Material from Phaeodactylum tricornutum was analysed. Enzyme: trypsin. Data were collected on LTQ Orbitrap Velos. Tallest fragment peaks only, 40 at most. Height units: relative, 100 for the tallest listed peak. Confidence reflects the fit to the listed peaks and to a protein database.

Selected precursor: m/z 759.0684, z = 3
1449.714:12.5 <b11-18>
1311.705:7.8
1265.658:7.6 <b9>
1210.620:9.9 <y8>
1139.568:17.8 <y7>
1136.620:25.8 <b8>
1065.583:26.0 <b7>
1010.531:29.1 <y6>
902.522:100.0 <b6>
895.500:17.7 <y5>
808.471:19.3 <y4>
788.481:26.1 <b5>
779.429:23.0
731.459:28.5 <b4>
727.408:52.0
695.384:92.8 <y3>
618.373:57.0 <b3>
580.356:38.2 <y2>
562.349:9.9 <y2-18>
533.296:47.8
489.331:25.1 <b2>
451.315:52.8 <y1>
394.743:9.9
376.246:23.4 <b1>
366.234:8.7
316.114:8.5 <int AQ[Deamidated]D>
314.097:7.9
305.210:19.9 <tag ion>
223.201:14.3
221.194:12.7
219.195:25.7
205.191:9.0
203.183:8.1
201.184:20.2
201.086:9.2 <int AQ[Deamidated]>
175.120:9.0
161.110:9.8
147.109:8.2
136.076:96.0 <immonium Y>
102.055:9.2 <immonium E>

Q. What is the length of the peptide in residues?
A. It contains 15 residues.

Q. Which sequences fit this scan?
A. [iTRAQ8plex]-ALELGNYAQ[Deamidated]DSIDEK[iTRAQ8plex] 0.98